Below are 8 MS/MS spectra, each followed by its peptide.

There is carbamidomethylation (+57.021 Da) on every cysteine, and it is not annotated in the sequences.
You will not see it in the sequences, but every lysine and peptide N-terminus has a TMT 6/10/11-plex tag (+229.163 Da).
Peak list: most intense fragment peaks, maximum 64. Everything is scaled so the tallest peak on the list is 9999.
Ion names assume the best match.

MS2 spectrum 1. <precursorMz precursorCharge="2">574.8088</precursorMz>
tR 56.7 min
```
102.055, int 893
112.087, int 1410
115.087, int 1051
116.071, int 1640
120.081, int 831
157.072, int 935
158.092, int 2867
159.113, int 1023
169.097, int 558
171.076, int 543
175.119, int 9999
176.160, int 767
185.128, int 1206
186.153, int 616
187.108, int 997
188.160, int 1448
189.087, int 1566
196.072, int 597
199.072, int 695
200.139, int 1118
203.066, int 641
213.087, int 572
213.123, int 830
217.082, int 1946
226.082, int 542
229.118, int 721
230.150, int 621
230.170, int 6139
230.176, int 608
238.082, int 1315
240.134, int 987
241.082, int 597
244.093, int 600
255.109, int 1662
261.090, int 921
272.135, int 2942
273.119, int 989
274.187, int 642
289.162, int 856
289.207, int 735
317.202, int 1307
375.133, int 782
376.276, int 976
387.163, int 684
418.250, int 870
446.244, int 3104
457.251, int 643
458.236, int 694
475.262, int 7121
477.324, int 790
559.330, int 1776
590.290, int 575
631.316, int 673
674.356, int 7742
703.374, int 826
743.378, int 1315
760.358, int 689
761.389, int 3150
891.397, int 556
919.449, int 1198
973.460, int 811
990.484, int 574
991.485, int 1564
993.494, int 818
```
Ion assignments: 175.12 = y(1)+, 674.36 = b(4)+, 475.26 = y(4)+, 230.17 = cleaved tag, 761.39 = b(5)+, 446.24 = b(2)+, 272.14 = y(2)-NH3+, 158.09 = y(1)-NH3+, 559.33 = b(3)+, 112.09 = immonium R-NH3, 743.38 = b(5)-H2O+, 317.20 = b(1)+, 159.11 = SV-CO internal, 187.11 = SV internal, 102.06 = immonium E, 418.25 = a(2)+, 289.16 = y(2)+, 703.37 = y(6)+, 289.21 = a(1)+, 229.12 = LD internal, 458.24 = y(4)-NH3+, 457.25 = y(4)-H2O+, 203.07 = DS internal, 590.29 = y(5)+, 169.10 = SV-H2O internal
Ranked matches:
* SELDSVNR (very strong)

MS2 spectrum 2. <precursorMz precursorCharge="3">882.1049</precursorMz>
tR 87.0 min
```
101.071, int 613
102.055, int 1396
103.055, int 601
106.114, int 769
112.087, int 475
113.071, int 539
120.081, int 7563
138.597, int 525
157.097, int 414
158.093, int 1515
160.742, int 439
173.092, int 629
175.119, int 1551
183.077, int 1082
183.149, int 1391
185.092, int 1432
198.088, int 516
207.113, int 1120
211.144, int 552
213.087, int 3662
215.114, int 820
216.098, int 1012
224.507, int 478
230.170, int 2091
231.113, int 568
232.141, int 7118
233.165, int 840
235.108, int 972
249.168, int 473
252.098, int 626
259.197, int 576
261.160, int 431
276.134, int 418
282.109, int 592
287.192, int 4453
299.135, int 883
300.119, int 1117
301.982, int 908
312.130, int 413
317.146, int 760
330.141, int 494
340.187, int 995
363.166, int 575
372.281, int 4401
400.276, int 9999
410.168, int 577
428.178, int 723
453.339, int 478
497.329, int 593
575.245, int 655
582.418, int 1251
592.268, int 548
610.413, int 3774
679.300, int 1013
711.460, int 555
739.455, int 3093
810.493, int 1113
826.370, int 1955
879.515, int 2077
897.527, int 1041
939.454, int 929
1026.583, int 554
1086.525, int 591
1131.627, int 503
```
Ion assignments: 400.28 = b(2)+, 120.08 = immonium F, 232.14 = y(2)+, 287.19 = b(1)+, 372.28 = a(2)+, 610.41 = b(4)+, 213.09 = PD internal, 739.46 = b(5)+, 230.17 = cleaved tag, 879.52 = b(7)-H2O+, 826.37 = y(8)+, 175.12 = y(1)+, 158.09 = y(1)-NH3+, 185.09 = SP internal, 102.06 = immonium E, 183.15 = IP-CO internal, 582.42 = a(4)+, 207.11 = SF-CO internal, 300.12 = SPD internal, 810.49 = b(6)+, 897.53 = b(7)+, 679.30 = y(7)+, 216.10 = y(4)-NH3++, 340.19 = PIE internal, 235.11 = SF internal, 939.45 = y(9)+, 233.17 = FI-CO internal, 215.11 = y(2)-NH3+, 428.18 = PDSQ internal, 575.25 = y(6)-NH3+, 101.07 = immonium Q, 497.33 = b(3)+, 282.11 = SPD-H2O internal, 1086.53 = y(10)+, 259.20 = a(1)+, 363.17 = SQF internal, 711.46 = a(5)+, 1026.58 = b(8)-H2O+, 211.14 = IP internal, 592.27 = y(6)+, 1131.63 = b(9)+, 330.14 = y(3)-NH3+, 112.09 = immonium R-NH3, 261.16 = FI internal, 276.13 = QF internal, 157.10 = SP-CO internal
Ranked matches:
* GIPIEASFSPDSQFIFSGSTDGR (very strong)

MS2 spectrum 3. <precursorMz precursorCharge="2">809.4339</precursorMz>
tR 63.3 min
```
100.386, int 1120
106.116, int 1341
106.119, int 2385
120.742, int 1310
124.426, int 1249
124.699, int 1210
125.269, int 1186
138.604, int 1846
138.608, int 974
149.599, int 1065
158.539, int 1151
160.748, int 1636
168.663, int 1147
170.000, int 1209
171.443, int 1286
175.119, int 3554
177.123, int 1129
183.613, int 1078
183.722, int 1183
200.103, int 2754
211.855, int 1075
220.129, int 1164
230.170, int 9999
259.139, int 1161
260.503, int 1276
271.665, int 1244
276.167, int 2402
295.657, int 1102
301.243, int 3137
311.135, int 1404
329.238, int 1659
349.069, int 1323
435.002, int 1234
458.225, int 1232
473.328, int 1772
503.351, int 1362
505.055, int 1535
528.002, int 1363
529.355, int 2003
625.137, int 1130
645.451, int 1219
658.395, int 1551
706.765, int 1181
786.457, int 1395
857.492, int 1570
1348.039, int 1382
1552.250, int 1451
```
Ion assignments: 230.17 = cleaved tag, 175.12 = y(1)+, 301.24 = a(1)+, 276.17 = y(2)+, 529.36 = b(3)+, 329.24 = b(1)+, 857.49 = b(6)+, 658.40 = b(4)+, 786.46 = b(5)+, 458.23 = LSEQ internal, 259.14 = y(2)-NH3+
Ranked matches:
* VLSEQAQVEETR (very strong)

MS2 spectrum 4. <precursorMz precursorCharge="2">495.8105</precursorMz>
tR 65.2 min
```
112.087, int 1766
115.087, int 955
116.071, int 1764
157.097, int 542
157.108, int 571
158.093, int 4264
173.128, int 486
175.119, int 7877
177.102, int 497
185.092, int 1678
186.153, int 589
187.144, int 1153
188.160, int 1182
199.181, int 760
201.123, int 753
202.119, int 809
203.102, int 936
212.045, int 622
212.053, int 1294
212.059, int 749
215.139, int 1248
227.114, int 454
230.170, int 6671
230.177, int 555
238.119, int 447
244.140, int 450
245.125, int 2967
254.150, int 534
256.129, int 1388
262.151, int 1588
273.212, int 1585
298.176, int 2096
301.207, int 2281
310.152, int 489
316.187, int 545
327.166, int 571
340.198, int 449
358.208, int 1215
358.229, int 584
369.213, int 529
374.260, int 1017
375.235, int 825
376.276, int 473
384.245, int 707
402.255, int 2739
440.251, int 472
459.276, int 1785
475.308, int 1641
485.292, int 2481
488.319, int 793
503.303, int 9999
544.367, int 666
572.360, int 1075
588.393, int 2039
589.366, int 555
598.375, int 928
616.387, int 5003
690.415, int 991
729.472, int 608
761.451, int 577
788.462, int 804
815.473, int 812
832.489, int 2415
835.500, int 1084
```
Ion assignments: 503.30 = b(3)+, 175.12 = y(1)+, 230.17 = cleaved tag, 616.39 = b(4)+, 158.09 = y(1)-NH3+, 245.13 = y(2)-NH3+, 402.26 = b(2)+, 485.29 = b(3)-H2O+, 301.21 = b(1)+, 298.18 = TTL-H2O internal, 588.39 = a(4)+, 112.09 = immonium R-NH3, 185.09 = TT-H2O internal, 475.31 = a(3)+, 262.15 = y(2)+, 273.21 = a(1)+, 215.14 = TL internal, 358.21 = y(3)-NH3+, 187.14 = TL-CO internal, 374.26 = a(2)+, 690.42 = y(6)+, 203.10 = TT internal, 598.38 = b(4)-H2O+, 375.24 = y(3)+, 488.32 = y(4)+, 201.12 = LS internal, 384.25 = b(2)-H2O+, 729.47 = b(5)+, 157.11 = y(1)-H2O+, 589.37 = y(5)+, 316.19 = TTL internal, 173.13 = LS-CO internal, 244.14 = y(2)-H2O+
Ranked matches:
* ATTLLSR (very strong)

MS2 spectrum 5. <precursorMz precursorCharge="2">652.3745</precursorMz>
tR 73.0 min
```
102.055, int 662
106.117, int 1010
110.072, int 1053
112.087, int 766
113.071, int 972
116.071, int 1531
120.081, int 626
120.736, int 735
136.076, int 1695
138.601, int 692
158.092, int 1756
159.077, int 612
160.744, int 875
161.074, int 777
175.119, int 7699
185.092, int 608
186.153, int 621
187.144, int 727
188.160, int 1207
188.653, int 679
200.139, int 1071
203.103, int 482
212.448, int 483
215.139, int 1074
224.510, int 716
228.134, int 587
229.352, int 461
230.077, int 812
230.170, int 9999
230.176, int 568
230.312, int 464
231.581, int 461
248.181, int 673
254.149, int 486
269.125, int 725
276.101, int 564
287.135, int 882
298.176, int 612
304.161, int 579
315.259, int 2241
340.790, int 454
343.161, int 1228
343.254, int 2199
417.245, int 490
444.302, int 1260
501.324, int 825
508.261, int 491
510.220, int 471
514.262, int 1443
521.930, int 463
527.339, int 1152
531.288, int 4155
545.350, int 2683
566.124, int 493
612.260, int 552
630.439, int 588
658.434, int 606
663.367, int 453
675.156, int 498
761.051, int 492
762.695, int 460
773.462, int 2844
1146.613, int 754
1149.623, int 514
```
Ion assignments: 230.17 = cleaved tag, 175.12 = y(1)+, 531.29 = y(4)+, 773.46 = b(5)+, 545.35 = b(3)+, 315.26 = a(1)+, 343.25 = b(1)+, 158.09 = y(1)-NH3+, 514.26 = y(4)-NH3+, 444.30 = b(2)+, 343.16 = IDN internal, 527.34 = b(3)-H2O+, 215.14 = TI internal, 200.14 = NL-CO internal, 287.14 = y(2)-NH3+, 230.08 = DN internal, 112.09 = immonium R-NH3, 187.14 = TI-CO internal, 102.06 = immonium E, 185.09 = TT-H2O internal, 658.43 = b(4)+, 630.44 = a(4)+, 228.13 = NL internal, 304.16 = y(2)+, 417.25 = y(3)+, 203.10 = TT internal
Ranked matches:
* LTTIDNLER (very strong)

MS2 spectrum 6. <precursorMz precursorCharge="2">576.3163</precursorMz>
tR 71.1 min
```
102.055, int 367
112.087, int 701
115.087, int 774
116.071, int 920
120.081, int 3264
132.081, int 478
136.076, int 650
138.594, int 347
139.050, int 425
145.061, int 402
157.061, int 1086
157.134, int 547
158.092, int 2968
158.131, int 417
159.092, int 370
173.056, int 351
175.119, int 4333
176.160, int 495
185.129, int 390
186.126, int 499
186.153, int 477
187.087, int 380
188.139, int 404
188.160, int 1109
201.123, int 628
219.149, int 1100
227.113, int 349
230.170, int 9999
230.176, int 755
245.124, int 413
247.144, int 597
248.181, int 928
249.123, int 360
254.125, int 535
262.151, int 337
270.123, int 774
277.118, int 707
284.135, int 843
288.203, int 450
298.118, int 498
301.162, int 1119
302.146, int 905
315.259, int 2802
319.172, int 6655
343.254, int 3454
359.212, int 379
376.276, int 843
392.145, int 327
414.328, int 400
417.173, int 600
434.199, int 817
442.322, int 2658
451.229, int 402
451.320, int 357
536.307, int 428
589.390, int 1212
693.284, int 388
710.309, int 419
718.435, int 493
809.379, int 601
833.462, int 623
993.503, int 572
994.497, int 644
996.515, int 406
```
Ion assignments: 230.17 = cleaved tag, 319.17 = y(3)+, 175.12 = y(1)+, 343.25 = b(1)+, 120.08 = immonium F, 158.09 = y(1)-NH3+, 315.26 = a(1)+, 442.32 = b(2)+, 589.39 = b(3)+, 301.16 = y(3)-H2O+, 219.15 = VF-CO internal, 302.15 = y(3)-NH3+, 434.20 = y(4)+, 277.12 = FE internal, 112.09 = immonium R-NH3, 833.46 = b(5)+, 809.38 = y(7)+, 417.17 = y(4)-NH3+, 247.14 = VF internal, 718.44 = b(4)+, 710.31 = y(6)+, 245.12 = y(2)-NH3+, 145.06 = GS internal, 414.33 = a(2)+, 693.28 = y(6)-NH3+, 102.06 = immonium E, 249.12 = FE-CO internal, 173.06 = DG internal, 262.15 = y(2)+, 392.15 = FED internal
Ranked matches:
* IVFEDGSR (very strong)

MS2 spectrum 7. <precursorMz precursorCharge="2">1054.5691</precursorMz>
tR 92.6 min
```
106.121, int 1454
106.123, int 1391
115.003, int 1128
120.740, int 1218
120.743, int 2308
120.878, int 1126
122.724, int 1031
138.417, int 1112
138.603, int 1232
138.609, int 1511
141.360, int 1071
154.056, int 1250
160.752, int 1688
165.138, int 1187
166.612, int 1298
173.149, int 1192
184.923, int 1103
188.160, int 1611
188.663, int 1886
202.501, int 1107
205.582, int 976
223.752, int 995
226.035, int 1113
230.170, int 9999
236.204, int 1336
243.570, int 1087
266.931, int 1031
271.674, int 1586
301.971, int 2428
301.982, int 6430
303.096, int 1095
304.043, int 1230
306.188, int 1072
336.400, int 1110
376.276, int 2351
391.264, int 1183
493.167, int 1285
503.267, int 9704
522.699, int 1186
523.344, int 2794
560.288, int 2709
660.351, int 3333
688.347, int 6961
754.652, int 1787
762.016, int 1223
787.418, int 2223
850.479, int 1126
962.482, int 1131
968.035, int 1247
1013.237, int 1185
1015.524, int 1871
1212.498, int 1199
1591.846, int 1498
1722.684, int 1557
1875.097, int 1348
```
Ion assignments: 230.17 = cleaved tag, 503.27 = b(3)+, 688.35 = b(5)+, 660.35 = a(5)+, 523.34 = y(2)+, 560.29 = b(4)+, 376.28 = y(1)+, 787.42 = b(6)+, 1015.52 = b(8)+
Ranked matches:
* GTDGQVIDEVINDFK (very strong)

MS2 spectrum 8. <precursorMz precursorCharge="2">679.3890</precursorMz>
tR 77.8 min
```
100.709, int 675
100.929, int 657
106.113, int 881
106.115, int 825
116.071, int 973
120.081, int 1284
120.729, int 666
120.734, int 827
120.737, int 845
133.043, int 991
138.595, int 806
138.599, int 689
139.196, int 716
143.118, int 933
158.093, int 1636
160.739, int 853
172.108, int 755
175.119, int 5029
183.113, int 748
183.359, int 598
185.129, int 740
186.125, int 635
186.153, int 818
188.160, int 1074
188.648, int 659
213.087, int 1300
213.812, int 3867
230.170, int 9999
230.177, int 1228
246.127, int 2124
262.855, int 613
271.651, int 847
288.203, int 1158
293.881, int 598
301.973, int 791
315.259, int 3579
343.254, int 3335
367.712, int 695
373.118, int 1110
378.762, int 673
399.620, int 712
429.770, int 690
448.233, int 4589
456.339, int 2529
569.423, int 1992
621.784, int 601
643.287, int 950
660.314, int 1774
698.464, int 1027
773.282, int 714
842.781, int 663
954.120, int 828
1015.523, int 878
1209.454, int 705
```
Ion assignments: 230.17 = cleaved tag, 175.12 = y(1)+, 448.23 = y(3)+, 315.26 = a(1)+, 343.25 = b(1)+, 456.34 = b(2)+, 569.42 = b(3)+, 660.31 = y(5)+, 158.09 = y(1)-NH3+, 288.20 = y(2)+, 373.12 = PDC internal, 698.46 = b(4)+, 133.04 = immonium C(cam), 643.29 = y(5)-NH3+, 1015.52 = y(8)+
Ranked matches:
* IIIEPDCLR (very strong)

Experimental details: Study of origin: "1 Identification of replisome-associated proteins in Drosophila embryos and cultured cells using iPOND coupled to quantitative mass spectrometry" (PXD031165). The material is from Drosophila melanogaster. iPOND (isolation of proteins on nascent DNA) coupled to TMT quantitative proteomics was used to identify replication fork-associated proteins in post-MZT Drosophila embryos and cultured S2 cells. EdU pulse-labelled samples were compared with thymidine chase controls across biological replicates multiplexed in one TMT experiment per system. Sample details: material: whole embryos; time: 3-5 h after egg laying (post-MZT); extract: iPOND streptavidin pull-down of EdU-labelled nascent chromatin; multiplexed conditions: EdU pulse and thymidine chase replicates. The sample was digested using trypsin. MS2 fragmentation method: HCD.